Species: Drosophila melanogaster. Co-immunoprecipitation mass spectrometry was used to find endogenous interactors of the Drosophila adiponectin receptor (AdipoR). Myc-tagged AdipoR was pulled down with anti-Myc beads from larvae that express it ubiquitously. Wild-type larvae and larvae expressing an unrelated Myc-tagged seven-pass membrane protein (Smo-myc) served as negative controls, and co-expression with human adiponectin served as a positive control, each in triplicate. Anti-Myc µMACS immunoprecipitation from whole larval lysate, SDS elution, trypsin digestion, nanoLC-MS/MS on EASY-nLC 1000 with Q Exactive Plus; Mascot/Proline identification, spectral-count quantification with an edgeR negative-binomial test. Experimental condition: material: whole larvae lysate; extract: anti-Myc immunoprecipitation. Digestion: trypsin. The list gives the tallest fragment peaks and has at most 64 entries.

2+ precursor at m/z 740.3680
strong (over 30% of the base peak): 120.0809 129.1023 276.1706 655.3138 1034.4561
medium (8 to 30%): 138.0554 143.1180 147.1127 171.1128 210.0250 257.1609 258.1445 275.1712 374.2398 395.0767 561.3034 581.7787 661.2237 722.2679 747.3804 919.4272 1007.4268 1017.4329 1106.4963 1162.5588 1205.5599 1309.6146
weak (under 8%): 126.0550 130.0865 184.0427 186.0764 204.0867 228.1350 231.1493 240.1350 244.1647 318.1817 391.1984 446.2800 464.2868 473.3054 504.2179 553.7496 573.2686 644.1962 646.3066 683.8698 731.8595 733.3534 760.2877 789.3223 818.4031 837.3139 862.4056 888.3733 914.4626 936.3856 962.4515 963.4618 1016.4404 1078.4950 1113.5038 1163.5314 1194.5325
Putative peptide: AVFKN[Deamidated]GDC[Carbamidomethyl]NVVQK, probability 0.99
Chemical formula: C63H102N18O21S
Calculated mass: 1478.7188 Da
Mass error: +1.8 ppm
Matched intensity: 81%
Bond coverage: 10 of 12
Precursor neutral mass: 1478.721 Da
Order taken from the database: A1-V2, C8-N9
Peaks accounted for: imm F 120.08, y_1-H2O 129.10, y_1-NH3 130.09, a_2 143.12, y_1 147.11, b_2 171.11, int VQ 228.14, y_2-H2O 257.16, y_2-NH3 258.14, y_2 275.17, int FK 276.17, b_3 318.18, y_3 374.24, int FKN[Deamidated] 391.20, b_4 446.28, y_4 473.31, b_9^2 504.22, b_10^2 553.75, b_5 561.30, y_10-NH3^2 573.27, y_10^2 581.78, y_11-H2O^2 646.31, y_11^2 655.31, precursor-NH3^2 731.86, b_7 733.35, y_6 747.38, y_7 862.41, y_8 919.43, b_9 1007.43, y_9-H2O 1016.44, y_9-NH3 1017.43, y_9 1034.46, a_10 1078.50, b_10 1106.50, y_10 1162.56, b_11 1205.56, y_11 1309.61